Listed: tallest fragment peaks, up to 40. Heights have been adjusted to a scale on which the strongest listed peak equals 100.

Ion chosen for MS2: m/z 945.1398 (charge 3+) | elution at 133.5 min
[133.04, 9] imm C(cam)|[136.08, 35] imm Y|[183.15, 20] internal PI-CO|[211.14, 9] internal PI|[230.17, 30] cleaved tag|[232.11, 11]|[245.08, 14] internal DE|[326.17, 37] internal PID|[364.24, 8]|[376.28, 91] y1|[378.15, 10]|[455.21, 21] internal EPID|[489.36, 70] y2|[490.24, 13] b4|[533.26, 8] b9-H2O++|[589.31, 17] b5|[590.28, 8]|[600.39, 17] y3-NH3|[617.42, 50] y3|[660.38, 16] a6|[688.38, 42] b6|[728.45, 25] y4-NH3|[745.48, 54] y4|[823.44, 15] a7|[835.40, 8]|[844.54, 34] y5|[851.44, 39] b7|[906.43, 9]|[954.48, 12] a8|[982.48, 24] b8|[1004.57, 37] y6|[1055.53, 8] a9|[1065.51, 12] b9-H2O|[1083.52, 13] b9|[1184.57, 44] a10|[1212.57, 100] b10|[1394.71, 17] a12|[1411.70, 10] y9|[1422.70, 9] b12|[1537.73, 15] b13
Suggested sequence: RGFEVVYMTEPIDEYC[Carbamidomethyl]VQQLK[TMT6plex] [very strong, 99%]
Modifications: carbamidomethylation on C16 and a TMT 6/10/11-plex tag on K21 | Molecular formula: C124[13C]4H198N29[15N]O38S2 | Monoisotopic mass: 2832.4029 Da | Precursor error: -1.9 ppm | Backbone bonds with an ion: 15 of 20 | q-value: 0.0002 | Neutral mass: 2832.398 Da | Residues whose order the peaks leave open: R1-E4, P11-I12, E14-Y15

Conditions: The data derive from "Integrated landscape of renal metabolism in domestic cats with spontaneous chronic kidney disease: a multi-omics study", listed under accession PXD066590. The origin of the sample is Felis catus. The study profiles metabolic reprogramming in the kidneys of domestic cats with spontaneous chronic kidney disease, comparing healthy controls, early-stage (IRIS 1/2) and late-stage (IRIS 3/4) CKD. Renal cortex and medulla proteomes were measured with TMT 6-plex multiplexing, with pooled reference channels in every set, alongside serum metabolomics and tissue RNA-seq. Sample details: material: kidney cortex. The protease used was trypsin. Acquisition instrument: Orbitrap Fusion Lumos.